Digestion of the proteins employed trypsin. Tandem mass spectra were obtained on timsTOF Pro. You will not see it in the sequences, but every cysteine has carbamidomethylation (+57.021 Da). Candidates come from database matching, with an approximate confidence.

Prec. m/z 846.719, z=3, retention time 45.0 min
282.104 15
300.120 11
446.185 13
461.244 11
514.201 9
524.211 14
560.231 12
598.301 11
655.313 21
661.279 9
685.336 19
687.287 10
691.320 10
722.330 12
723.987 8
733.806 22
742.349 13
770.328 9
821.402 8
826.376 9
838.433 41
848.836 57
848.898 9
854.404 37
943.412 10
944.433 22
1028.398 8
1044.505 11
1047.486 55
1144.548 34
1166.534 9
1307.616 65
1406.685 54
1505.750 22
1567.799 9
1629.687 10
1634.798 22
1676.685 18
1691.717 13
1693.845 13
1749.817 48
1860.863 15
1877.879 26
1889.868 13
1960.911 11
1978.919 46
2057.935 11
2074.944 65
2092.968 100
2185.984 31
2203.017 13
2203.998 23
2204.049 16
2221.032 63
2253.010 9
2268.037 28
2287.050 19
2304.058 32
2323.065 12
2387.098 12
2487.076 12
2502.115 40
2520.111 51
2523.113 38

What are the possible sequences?
1) DTTQNTQDEVVYTVCVSHTQGR (confidence 99%)

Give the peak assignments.
mz,ion
461.244,y4
598.301,y5
685.336,y6
944.433,y8
1144.548,y10
1307.616,y11
1406.685,y12
1505.750,y13
1634.798,y14
1749.817,y15
1877.879,y16
1978.919,y17
2092.968,y18
2221.032,y19
446.185,b4
560.231,b5
661.279,b6
1860.863,y16-NH3
1960.911,y17-H2O
2074.944,y18-H2O
2203.017,y19-H2O
2203.998,y19-NH3
2304.058,y20-H2O
300.120,b3-H2O

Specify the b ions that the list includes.
b4, b5 and b6.

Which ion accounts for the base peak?
m/z 2092.968 is labelled y18, which refers to the last 18 residues (NTQDEVVYTVCVSHTQGR), charge 1+.

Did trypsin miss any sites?
None present.

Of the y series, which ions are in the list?
y4, y5, y6, y8, y10, y11, y12, y13, y14, y15, y16, y17, y18 and y19.